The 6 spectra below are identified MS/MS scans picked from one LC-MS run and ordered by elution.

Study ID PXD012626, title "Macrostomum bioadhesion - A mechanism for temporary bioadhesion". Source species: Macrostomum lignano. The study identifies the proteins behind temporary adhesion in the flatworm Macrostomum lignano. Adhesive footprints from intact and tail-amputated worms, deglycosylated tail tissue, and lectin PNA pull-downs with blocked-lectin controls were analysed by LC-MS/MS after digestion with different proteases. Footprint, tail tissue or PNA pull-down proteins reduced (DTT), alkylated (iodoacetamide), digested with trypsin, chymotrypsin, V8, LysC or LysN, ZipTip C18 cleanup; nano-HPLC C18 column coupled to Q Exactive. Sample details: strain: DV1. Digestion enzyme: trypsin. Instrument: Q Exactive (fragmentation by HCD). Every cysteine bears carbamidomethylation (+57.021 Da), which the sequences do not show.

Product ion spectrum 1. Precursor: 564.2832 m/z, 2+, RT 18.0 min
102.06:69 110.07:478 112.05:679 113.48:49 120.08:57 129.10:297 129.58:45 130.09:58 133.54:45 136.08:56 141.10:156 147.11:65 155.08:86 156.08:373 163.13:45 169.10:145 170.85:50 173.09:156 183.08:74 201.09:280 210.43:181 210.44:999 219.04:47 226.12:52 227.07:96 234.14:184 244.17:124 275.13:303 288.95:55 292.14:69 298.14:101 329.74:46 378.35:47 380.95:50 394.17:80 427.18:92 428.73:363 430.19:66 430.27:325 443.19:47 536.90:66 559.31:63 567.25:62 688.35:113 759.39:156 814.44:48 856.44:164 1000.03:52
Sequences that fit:
- EAAPAEEPVSK 99%
Order taken from the database: E1-A2, P8-V9
Identified fragments:
147.11 y1+
234.14 y2+
430.27 y4+
559.31 y5+
688.35 y6+
759.39 y7+
856.44 y8+
428.73 y8++
201.09 b2+
129.10 y1-H2O+
130.09 y1-NH3+
183.08 b2-H2O+
102.06 a1+
173.09 a2+
298.14 int. PAE
427.18 int. PAEE

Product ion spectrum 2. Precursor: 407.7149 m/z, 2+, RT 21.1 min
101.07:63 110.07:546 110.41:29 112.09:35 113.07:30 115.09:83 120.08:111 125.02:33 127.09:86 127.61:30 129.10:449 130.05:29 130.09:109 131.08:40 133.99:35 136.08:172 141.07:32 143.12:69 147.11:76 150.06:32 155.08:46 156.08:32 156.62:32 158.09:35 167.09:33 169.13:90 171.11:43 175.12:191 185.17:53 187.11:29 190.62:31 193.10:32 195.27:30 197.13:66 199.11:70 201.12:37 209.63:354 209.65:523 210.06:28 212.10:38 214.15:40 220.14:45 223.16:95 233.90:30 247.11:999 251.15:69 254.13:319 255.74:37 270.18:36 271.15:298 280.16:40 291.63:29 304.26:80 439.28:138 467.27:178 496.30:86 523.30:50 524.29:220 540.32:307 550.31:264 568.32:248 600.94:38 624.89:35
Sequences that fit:
- NRPVTPM 90%
Order taken from the database: N1-R2, P3-V4
Identified fragments:
150.06 y1+
247.11 y2+
271.15 b2+
467.27 b4+
568.32 b5+
254.13 b2-NH3+
550.31 b5-H2O+
439.28 a4+
540.32 a5+
112.09 imm(R-NH3)

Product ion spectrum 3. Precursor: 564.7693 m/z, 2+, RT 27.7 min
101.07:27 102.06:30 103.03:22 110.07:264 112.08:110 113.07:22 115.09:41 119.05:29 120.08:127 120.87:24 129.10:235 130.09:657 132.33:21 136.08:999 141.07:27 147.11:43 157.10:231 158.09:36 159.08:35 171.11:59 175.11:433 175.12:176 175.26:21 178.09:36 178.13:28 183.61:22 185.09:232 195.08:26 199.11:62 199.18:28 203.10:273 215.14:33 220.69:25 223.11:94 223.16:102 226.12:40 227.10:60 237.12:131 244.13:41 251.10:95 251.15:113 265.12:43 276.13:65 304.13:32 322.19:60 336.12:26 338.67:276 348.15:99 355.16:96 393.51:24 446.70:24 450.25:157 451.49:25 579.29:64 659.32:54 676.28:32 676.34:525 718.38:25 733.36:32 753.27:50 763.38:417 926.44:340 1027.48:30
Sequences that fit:
- TTYSPEQFR 99%
Order taken from the database: none
Identified fragments:
175.12 y1+
322.19 y2+
450.25 y3+
579.29 y4+
676.34 y5+
338.67 y5++
763.38 y6+
926.44 y7+
1027.48 y8+
203.10 b2+
158.09 y1-NH3+
659.32 y5-NH3+
185.09 b2-H2O+
348.15 b3-H2O+
175.11 a2+
199.11 int. PE-CO
223.11 int. YS-CO
227.10 int. PE
237.12 int. TY-CO
251.10 int. YS
265.12 int. TY
276.13 int. QF
355.16 int. PEQ
101.07 imm(Q)
102.06 imm(E)
120.08 imm(F)
136.08 imm(Y)

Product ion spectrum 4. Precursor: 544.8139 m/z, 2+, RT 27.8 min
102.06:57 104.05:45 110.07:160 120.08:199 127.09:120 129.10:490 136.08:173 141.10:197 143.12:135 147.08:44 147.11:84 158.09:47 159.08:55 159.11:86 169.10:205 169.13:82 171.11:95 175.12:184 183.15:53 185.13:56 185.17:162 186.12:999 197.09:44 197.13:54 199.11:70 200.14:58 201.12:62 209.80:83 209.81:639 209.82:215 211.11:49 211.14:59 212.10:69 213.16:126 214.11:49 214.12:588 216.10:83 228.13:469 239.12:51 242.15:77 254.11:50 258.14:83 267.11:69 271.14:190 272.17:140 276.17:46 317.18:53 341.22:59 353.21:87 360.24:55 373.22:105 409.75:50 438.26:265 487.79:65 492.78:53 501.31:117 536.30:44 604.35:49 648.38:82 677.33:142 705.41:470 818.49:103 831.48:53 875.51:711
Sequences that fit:
- NVGLGFKTPR 99%
Order taken from the database: none
Identified fragments:
175.12 y1+
272.17 y2+
373.22 y3+
501.31 y4+
648.38 y5+
705.41 y6+
353.21 y6++
818.49 y7+
409.75 y7++
875.51 y8+
438.26 y8++
487.79 y9++
214.12 b2+
271.14 b3+
158.09 y1-NH3+
197.09 b2-NH3+
254.11 b3-NH3+
186.12 a2+
536.30 precursor-NH3++
143.12 int. GL-CO
171.11 int. GL
199.11 int. TP
228.13 int. GLG
276.17 int. FK
120.08 imm(F)

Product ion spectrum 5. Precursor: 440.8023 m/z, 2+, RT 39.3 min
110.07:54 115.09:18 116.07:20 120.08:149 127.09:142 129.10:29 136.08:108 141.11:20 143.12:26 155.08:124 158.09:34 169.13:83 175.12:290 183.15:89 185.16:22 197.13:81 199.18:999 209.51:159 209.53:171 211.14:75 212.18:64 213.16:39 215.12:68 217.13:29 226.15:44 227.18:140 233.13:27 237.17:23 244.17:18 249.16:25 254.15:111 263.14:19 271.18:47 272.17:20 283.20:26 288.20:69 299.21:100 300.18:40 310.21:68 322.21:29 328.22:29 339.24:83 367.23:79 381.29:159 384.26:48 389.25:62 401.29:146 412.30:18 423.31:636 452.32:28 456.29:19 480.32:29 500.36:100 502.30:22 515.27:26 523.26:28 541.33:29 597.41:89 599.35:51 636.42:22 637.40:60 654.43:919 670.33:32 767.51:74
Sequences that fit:
- LIGPVLIR 99%
Order taken from the database: none
Identified fragments:
175.12 y1+
288.20 y2+
401.29 y3+
500.36 y4+
597.41 y5+
299.21 y5++
654.43 y6+
767.51 y7+
384.26 y7++
227.18 b2+
480.32 b5+
158.09 y1-NH3+
271.18 y2-NH3+
637.40 y6-NH3+
199.18 a2+
452.32 a5+
127.09 int. GP-CO
155.08 int. GP
169.13 int. PV-CO
185.16 int. VL-CO
197.13 int. PV
213.16 int. VL
254.15 int. GPV
310.21 int. PVL
367.23 int. IGPV

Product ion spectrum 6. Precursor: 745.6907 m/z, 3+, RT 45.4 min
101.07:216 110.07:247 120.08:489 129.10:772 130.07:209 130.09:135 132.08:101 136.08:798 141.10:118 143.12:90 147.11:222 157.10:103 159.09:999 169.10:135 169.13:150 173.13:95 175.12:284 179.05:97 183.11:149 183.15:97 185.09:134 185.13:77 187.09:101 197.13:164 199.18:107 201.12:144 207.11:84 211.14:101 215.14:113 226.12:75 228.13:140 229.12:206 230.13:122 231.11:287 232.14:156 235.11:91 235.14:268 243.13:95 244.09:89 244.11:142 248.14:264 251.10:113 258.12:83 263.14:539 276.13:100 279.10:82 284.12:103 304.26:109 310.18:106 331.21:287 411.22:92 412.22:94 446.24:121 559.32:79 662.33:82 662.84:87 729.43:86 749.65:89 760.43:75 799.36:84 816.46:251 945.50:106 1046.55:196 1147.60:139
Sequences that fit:
- QFLDYASSPADKLSWDTYK 90%
Order taken from the database: Q1-F2, L3-S8, P9-L13, S14-D16
Identified fragments:
147.11 y1+
310.18 y2+
411.22 y3+
799.36 y6+
662.33 y11++
276.13 b2+
129.10 y1-H2O+
130.09 y1-NH3+
258.12 b2-H2O+
101.07 a1+
248.14 a2+
284.12 int. PAD
412.22 int. PADK
120.08 imm(F)
136.08 imm(Y)
159.09 imm(W)
662.84 y11++ M+1
Probably co-isolated: VGWTTESGLLDVGR (2+), giving b2+ 157.10, y1+ 175.12, y2+ 232.14, y3+ 331.21, y4+ 446.24, y5+ 559.32, y7+ 729.43, y8+ 816.46, y9+ 945.50, y10+ 1046.55, y11+ 1147.60